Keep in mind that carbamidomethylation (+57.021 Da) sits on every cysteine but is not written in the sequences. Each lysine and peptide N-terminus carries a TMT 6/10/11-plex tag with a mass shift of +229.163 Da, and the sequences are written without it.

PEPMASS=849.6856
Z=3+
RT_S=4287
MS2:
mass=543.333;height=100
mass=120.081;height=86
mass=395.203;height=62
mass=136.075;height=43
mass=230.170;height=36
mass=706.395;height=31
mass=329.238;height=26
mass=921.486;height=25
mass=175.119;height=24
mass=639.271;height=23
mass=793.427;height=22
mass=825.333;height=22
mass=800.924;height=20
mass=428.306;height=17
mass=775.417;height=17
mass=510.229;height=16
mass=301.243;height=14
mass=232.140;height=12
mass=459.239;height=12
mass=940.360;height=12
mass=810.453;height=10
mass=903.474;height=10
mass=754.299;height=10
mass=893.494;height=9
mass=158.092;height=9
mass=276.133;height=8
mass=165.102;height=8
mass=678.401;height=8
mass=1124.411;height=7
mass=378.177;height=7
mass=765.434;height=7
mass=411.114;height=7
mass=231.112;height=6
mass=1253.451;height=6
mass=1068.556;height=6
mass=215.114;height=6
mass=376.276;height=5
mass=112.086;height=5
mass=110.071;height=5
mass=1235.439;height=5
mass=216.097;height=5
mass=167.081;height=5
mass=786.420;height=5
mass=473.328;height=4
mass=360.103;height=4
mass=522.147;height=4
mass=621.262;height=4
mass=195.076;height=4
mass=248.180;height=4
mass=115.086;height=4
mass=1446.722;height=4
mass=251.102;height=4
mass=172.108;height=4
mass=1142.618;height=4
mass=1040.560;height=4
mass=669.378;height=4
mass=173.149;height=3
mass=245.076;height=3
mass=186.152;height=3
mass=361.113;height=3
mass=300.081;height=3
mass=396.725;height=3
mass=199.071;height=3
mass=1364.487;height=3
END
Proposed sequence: VVDYSQFQES[Phospho]DDADEDYGR - 0.99
Formula: C102[13C]4H153N25[15N]O45P
Calculated monoisotopic mass: 2546.0325 Da
Error: +1.0 ppm
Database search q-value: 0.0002
From protein: Nuclear ubiquitous casein and cyclin-dependent kinase substrate 1 (NUCKS1, Q9H1E3)
Protein positions: 10-28
Neutral mass: 2546.035 Da
Identified fragments: 175.119 (y1), 232.140 (y2), 395.203 (y3), 510.229 (y4), 639.271 (y5), 754.299 (y6), 825.333 (y7), 940.360 (y8), 329.238 (b1), 428.306 (b2), 543.333 (b3), 706.395 (b4), 793.427 (b5), 921.486 (b6), 1068.556 (b7), 158.092 (y1-17), 215.114 (y2-17), 378.177 (y3-17), 621.262 (y5-18), 1124.411 (y10-98), 1253.451 (y11-98), 775.417 (b5-18), 903.474 (b6-18), 301.243 (a1), 678.401 (a4), 765.434 (a5), 893.494 (a6), 1040.560 (a7), 216.097 (int(SQ)), 245.076 (int(DE)), 251.102 (int(YS)), 276.133 (int(QF)), 360.103 (int(DED)), 112.086 (R-17 immonium), 120.081 (F immonium), 136.075 (Y immonium), 230.170 (tag ion)

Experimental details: The sample was taken from Homo sapiens. Sample conditions: material: biliary tract cancer cells; strain: KKU-100; time: 15 min; extract: Fe(III)-IMAC phosphopeptide enrichment. Digestion was done with trypsin. MS instrument: Q Exactive.